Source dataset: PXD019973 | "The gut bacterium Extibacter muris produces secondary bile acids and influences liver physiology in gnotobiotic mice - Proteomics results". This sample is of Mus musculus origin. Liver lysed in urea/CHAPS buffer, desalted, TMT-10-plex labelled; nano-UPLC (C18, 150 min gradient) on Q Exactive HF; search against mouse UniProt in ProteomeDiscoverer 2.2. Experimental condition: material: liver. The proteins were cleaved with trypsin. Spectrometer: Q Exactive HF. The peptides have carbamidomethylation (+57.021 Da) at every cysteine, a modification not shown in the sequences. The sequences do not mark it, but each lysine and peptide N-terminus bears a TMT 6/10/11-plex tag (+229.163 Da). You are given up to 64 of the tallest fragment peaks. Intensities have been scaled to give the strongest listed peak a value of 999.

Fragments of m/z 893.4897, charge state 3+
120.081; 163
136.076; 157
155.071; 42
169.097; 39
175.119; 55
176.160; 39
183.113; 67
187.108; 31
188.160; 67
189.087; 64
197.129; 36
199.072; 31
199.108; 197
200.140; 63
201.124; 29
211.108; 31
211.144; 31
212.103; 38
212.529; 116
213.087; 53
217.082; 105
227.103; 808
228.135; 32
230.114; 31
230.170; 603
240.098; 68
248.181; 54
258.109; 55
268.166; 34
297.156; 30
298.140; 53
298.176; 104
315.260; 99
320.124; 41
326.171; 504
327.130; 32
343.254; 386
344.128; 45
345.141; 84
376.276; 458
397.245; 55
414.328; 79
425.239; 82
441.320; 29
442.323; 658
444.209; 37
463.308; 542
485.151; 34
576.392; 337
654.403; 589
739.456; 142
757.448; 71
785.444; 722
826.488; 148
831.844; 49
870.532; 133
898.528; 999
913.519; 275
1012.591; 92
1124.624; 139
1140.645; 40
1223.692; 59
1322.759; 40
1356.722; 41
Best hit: LVPDMIPEVVSEQVSSYLSK [90%]
Modifications: only the fixed ones
Molecular formula: C115[13C]8H202N24[15N]2O37S
Calculated monoisotopic mass: 2677.4654 Da
Precursor error: -6.8 ppm
Intensity explained: 90%
Bond coverage: 16 of 19
From protein: Cytosolic non-specific dipeptidase (Cndp2, Q9D1A2)
Precursor neutral mass: 2677.447 Da
Stretches of unproven order: P3-D4, P7-E8, S11-E12
What each peak is: 136.076 [imm Y]; 169.097 [VS-18 internal]; 183.113 [LS-18 internal]; 187.108 [VS internal]; 189.087 [SE-28 internal]; 197.129 [VP internal]; 199.072 [SE-18 internal]; 199.108 [PE-28 internal]; 200.140 [QV-28 internal]; 201.124 [LS internal]; 211.144 [IP internal]; 213.087 [PD internal]; 217.082 [SE internal]; 227.103 [PE internal]; 228.135 [QV internal]; 230.114 [EQ-28 internal]; 230.170 [tag ion]; 240.098 [EQ-18 internal]; 258.109 [EQ internal]; 315.260 [a1]; 326.171 [PEV internal]; 327.130 [SEQ-18 internal]; 343.254 [b1]; 344.128 [PDM internal]; 345.141 [SEQ internal]; 376.276 [y1]; 414.328 [a2]; 425.239 [PEVV internal]; 442.323 [b2]; 444.209 [VSEQ internal]; 463.308 [y2]; 576.392 [y3]; 654.403 [b4]; 739.456 [y4]; 757.448 [a5]; 785.444 [b5]; 826.488 [y5]; 870.532 [a6]; 898.528 [b6]; 913.519 [y6]; 1012.591 [y7]; 1124.624 [b8]; 1140.645 [y8]; 1223.692 [b9]; 1322.759 [b10]; 1356.722 [y10]